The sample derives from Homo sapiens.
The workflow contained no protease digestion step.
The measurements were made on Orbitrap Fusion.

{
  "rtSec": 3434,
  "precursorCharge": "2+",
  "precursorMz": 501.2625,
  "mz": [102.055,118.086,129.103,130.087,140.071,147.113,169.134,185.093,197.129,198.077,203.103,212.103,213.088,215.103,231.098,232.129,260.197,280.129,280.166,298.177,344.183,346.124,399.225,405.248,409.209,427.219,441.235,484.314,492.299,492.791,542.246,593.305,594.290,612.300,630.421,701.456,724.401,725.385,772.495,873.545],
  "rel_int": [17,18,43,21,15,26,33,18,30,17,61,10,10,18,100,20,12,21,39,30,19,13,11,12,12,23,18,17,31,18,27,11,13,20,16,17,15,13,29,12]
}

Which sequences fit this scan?
1) TELPVTENV [almost certain]

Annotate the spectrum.
* 118.086 = y1+
* 232.129 = y2+
* 231.098 = b2+
* 344.183 = b3+
* 441.235 = b4+
* 215.103 = y2-NH3+
* 213.088 = b2-H2O+
* 203.103 = a2+
* 280.166 = PVT-H2O internal
* 298.177 = PVT internal
* 427.219 = PVTE internal
* 102.055 = E immonium
Probable co-eluting peptide: QTAAKELLK, charge 2, m/z 501.30; its peaks: y1+ 147.113, y2+ 260.197, y5+ 630.421, y6+ 701.456, y7+ 772.495, y8+ 873.545